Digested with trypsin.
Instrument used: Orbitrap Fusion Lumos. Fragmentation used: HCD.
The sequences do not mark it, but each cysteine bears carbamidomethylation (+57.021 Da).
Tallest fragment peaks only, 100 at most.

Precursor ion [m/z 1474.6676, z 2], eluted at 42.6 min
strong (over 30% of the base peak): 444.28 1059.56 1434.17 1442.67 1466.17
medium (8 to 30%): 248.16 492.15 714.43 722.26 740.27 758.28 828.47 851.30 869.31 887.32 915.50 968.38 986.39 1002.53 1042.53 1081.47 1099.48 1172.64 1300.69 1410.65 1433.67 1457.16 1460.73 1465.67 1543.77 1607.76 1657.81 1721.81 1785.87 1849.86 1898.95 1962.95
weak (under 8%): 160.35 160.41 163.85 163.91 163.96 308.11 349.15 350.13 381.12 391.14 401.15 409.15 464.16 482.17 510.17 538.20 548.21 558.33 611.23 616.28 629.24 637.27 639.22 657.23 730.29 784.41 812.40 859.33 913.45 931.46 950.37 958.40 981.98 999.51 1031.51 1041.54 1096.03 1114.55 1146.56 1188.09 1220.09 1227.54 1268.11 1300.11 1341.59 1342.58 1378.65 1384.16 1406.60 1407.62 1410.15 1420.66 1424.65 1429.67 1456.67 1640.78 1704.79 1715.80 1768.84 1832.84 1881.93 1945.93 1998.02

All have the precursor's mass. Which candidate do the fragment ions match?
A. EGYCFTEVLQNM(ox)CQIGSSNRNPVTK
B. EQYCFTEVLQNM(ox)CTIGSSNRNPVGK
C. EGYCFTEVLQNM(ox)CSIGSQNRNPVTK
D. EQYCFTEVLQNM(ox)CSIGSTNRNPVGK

Best fit: A
Matches among the b and y ions: 31 for A, 1 for B, 27 for C and 1 for D.

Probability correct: 99%
Fragment annotation: [(248.16, "y2"), (444.28, "y4"), (558.33, "y5"), (714.43, "y6"), (828.47, "y7"), (915.50, "y8"), (1002.53, "y9"), (1059.56, "y10"), (1172.64, "y11"), (1300.69, "y12"), (1460.73, "y13"), (1607.76, "y14"), (1721.81, "y15"), (1849.86, "y16"), (1962.95, "y17"), (981.98, "y17++"), (1031.51, "y18++"), (1096.03, "y19++"), (1146.56, "y20++"), (1220.09, "y21++"), (1300.11, "y22++"), (1410.15, "y24++"), (350.13, "b3"), (510.17, "b4"), (657.23, "b5"), (758.28, "b6"), (887.32, "b7"), (986.39, "b8"), (1099.48, "b9"), (1227.54, "b10"), (1341.59, "b11"), (1041.54, "y10-H2O"), (1042.53, "y10-NH3"), (1543.77, "y14-CH4SO"), (1657.81, "y15-CH4SO"), (1704.79, "y15-NH3"), (1785.87, "y16-CH4SO"), (1832.84, "y16-NH3"), (1898.95, "y17-CH4SO"), (1945.93, "y17-NH3"), (1998.02, "y18-CH4SO"), (999.51, "y18-CH4SO++"), (1114.55, "y20-CH4SO++"), (1188.09, "y21-CH4SO++"), (1268.11, "y22-CH4SO++"), (492.15, "b4-H2O"), (639.22, "b5-H2O"), (740.27, "b6-H2O"), (869.31, "b7-H2O"), (968.38, "b8-H2O"), (1081.47, "b9-H2O"), (1342.58, "b23-NH3++"), (482.17, "a4"), (629.24, "a5"), (730.29, "a6"), (859.33, "a7"), (958.40, "a8"), (1442.67, "prec-CH4SO++"), (1465.67, "prec-H2O++"), (1466.17, "prec-NH3++"), (308.11, "int. CF"), (381.12, "int. GYC"), (391.14, "int. CFT-H2O"), (409.15, "int. CFT"), (538.20, "int. CFTE"), (1410.65, "y24++ iso1")]